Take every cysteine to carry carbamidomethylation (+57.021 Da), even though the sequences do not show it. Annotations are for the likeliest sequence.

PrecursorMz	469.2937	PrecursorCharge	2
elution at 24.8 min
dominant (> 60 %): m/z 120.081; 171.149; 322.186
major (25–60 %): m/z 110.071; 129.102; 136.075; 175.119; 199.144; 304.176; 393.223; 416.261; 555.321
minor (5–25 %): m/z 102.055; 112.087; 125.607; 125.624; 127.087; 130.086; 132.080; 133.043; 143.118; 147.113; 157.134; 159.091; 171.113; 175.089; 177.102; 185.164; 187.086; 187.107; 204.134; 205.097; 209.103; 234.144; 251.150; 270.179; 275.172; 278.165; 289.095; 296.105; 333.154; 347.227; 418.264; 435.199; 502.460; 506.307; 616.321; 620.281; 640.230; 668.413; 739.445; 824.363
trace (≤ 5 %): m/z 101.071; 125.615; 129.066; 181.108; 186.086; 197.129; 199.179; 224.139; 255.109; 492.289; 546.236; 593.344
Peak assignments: 147.113 (y1), 234.144 (y2), 347.227 (y3), 418.264 (y4), 555.321 (y5), 278.165 (y5++), 668.413 (y6), 739.445 (y7), 199.144 (b2), 270.179 (b3), 129.102 (y1-H2O), 130.086 (y1-NH3), 171.149 (a2), 322.186 (int ALH), 393.223 (int ALHA), 110.071 (imm H)
Putative peptide: VVALHALSK
Match confidence: 99%
Could also be: -
Mods: none; Chemical formula: C43H76N12O11; Theoretical neutral mass: 936.5757 Da; Precursor error: -3.0 ppm; Intensity explained: 42%; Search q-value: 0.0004; Species: Homo sapiens; Neutral mass: 936.573 Da; Termini: one end was not made by the enzyme; Residues the ladder does not order: none

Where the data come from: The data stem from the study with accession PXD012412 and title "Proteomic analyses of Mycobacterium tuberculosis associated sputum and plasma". Organisms in this study: Mycobacterium tuberculosis and Homo sapiens. Sample details: extract: FASP tryptic digest. Digestion enzyme: trypsin. The fragmentation method was HCD, and the measurements were made on Q Exactive.